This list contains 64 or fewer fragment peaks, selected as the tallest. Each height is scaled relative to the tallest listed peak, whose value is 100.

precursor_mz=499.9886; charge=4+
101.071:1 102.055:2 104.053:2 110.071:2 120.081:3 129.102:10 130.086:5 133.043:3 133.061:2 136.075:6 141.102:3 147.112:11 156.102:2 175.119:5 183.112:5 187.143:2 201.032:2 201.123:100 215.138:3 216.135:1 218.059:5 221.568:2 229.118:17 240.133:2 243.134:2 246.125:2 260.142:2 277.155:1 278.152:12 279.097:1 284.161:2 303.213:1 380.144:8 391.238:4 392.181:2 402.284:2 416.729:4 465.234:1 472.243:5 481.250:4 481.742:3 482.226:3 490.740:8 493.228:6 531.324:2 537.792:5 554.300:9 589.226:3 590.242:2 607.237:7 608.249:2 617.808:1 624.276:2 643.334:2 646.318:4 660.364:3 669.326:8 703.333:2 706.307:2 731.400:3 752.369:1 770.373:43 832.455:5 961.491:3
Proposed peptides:
* KM[Oxidation]EDSVGC[Carbamidomethyl]LETAEEVKR - confident, 99%
Formula: C80H137N23O32S2 | Calculated monoisotopic mass: 1995.9241 Da | Error: +0.6 ppm | Intensity explained: 21% | Cleavages seen: 12 of 16 | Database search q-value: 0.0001 | Protein match: Myosin-9 (MYH9, P35579) | Position in protein: 1372-1388 | Observed mass: 1995.925 Da
Annotated peaks:
278.152: y7+++
607.237: b5
537.792: y9++
472.243: y8-H2O++
832.455: y7
175.119: y1
481.250: y8++
416.729: y7++
646.318: y11++
133.043: imm. C(cam)
731.400: y6
660.364: y5
589.226: b5-H2O
961.491: y8
531.324: y4
643.334: y5-NH3
402.284: y3
102.055: imm. E
104.053: imm. M
706.307: b6
617.808: y10++
303.213: y2

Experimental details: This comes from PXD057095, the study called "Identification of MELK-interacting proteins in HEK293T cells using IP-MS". Species of origin: Homo sapiens. Conditions of this sample: strain: HEK293T; material: cell lysate; extract: anti-FLAG immunoprecipitate, 3×FLAG peptide eluate; time: 48 h after transfection. Digestion was done with trypsin. MS2 spectra: HCD, acquired on Q Exactive HF.